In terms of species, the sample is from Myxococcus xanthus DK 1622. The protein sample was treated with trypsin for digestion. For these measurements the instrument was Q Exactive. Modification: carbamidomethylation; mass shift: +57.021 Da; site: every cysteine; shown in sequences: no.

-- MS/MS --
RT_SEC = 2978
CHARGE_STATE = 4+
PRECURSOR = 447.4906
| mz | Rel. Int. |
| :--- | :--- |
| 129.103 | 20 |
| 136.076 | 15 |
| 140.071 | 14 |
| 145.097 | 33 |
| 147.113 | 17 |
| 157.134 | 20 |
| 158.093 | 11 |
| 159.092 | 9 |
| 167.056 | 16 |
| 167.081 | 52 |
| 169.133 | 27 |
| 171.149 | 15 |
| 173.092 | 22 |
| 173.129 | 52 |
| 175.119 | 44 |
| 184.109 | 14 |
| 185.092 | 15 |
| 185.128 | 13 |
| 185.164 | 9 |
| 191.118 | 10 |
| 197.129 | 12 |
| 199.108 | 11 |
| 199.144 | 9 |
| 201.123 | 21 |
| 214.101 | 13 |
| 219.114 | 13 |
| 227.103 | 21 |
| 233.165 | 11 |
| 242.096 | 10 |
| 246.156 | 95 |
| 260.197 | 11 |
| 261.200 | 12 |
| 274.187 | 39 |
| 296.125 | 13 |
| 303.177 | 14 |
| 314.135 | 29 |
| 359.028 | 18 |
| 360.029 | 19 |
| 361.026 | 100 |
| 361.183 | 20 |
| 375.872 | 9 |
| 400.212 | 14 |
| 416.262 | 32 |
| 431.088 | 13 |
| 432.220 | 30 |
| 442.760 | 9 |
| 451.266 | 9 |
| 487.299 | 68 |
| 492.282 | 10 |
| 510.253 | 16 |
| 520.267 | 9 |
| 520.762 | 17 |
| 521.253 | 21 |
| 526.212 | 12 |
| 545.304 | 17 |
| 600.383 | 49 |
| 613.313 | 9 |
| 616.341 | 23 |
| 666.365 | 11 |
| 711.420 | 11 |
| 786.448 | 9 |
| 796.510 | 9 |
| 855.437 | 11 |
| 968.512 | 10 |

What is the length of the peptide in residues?
Residues: 17.

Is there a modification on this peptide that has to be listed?
No reportable modification.

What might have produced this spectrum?
QMPVSHLAHGLALADAR
Probability correct: 0.99

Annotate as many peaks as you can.
175.119 (y1) | 246.156 (y2) | 361.183 (y3) | 432.220 (y4) | 545.304 (y5) | 616.341 (y6) | 786.448 (y8) | 666.365 (y13²⁺) | 158.093 (y1-NH3) | 711.420 (y7-H2O) | 242.096 (b2-H2O) | 520.762 (b10-H2O²⁺) | 521.253 (b10-NH3²⁺) | 613.313 (b12-NH3²⁺)

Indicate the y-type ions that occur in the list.
y1, y2, y3, y4, y5, y6, y8 and y13.

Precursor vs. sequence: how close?
Theoretical m/z 447.4900; mass error +1.4 ppm.

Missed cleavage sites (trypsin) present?
No site was missed.